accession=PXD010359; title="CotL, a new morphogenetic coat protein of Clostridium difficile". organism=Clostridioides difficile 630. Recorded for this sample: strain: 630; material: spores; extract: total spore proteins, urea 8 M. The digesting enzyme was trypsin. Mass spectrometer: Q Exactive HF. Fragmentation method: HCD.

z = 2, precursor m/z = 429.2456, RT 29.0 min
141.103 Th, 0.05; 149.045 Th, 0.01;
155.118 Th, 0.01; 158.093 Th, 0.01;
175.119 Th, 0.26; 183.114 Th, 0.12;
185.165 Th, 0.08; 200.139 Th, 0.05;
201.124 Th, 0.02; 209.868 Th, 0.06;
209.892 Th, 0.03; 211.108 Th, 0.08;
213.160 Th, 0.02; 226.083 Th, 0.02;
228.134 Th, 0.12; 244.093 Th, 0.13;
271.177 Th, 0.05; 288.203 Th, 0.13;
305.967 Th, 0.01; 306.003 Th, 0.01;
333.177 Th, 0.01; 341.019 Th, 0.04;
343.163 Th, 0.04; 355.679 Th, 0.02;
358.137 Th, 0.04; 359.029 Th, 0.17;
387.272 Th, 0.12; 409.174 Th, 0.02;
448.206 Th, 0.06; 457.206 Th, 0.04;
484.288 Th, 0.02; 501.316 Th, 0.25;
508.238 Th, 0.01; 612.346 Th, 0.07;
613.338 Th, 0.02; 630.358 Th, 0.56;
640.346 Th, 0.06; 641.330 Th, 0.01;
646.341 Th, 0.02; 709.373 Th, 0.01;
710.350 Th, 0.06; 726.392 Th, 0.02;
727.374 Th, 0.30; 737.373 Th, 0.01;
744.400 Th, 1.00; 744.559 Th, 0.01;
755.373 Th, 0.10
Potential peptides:
1) INENVIR | high, 99%
Mods: none | Formula: C36H64N12O12 | Calculated monoisotopic mass: 856.4767 Da | Precursor mass error: -0.0 ppm | Matched intensity: 78% | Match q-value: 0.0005 | Source protein: Small ribosomal subunit protein bS6 (rpsF, Q181R5) | Protein positions: 80-86 | Taxon: Clostridioides difficile | Order not fixed by the main ion series: none
What each peak is:
158.09 y1-NH3
175.12 y1
185.17 internal VI-CO
200.14 a2
211.11 b2-NH3
213.16 internal VI
226.08 internal NE-H2O
228.13 b2
244.09 internal NE
271.18 y2-NH3
288.20 y2
343.16 internal ENV
358.14 internal NEN
387.27 y3
457.21 internal NENV
484.29 y4-NH3
501.32 y4
612.35 y5-H2O
613.34 y5-NH3
630.36 y5
726.39 y6-H2O
727.37 y6-NH3
744.40 y6